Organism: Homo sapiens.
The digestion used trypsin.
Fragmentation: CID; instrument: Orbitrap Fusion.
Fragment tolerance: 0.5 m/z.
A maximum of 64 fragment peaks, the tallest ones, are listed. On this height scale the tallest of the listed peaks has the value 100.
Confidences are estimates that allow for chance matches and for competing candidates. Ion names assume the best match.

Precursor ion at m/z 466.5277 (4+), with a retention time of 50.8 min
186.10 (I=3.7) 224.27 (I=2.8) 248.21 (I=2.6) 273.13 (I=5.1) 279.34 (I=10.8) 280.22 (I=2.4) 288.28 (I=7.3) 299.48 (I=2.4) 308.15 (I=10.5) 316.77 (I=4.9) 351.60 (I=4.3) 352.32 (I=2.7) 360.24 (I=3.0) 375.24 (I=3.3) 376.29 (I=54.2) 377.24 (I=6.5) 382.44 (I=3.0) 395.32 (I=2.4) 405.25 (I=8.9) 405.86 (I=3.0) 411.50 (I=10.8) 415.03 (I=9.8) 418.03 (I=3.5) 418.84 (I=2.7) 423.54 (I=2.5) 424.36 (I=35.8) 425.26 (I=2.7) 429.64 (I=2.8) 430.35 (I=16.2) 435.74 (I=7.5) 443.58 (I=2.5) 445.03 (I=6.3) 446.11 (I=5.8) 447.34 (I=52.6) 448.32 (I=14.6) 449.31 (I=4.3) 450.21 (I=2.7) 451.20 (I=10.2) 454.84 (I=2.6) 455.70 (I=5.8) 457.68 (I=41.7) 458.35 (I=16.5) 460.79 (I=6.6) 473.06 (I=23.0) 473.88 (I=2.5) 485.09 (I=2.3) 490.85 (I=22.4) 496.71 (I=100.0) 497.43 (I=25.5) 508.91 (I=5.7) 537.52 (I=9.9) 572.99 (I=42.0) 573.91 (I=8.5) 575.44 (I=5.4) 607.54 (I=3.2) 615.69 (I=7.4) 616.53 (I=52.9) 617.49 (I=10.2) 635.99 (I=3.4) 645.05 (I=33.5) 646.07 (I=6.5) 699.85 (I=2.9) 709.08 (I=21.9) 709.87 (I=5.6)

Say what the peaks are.
y1+ (376.29); y2+ (447.34); y3+ (575.44); y7++ (424.36); b4++ (415.03); b5++ (458.35); b7++ (537.52); b8++ (572.99); b10++ (645.05); b11++ (709.08); y2-NH3+ (430.35); b9++ or a2+ (616.53); y1+ M+1 (377.24); y2+ M+1 (448.32)

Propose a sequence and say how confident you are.
(+229.16)-K(+229.16)GPSSTGASGQAK(+229.16) (99%)

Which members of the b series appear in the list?
b4, b5, b7, b8, b10 and b11.

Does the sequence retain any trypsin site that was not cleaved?
1, C-terminal to K1.